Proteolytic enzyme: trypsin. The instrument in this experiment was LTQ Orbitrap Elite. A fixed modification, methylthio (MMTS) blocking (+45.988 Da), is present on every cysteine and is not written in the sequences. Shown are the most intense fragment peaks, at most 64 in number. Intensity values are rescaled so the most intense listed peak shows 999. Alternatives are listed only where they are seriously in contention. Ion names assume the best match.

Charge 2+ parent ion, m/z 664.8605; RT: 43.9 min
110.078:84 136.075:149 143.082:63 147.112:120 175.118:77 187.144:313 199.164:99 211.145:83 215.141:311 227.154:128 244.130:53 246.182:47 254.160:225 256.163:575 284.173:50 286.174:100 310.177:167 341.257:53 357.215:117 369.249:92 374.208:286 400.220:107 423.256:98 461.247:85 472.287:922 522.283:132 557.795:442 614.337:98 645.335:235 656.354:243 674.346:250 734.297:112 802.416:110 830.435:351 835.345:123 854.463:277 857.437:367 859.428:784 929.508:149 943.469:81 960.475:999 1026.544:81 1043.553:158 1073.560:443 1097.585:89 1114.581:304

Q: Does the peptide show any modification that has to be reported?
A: None.

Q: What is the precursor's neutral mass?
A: 1327.706 Da, the result of (m/z minus 1.00728) times 2.

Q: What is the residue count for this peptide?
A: A total of 13 residues.

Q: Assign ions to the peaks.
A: b2 143.082, y1 147.112, y2 246.182, b3 256.163, a4 341.257, y3-NH3 357.215, b4 369.249, LTGQ internal 400.220, prec-NH3^2 656.354, y6 674.346, y8 859.428, y9 960.475, y10 1073.560

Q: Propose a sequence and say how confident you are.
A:
#1 AAILTGQGNEQVK: 99%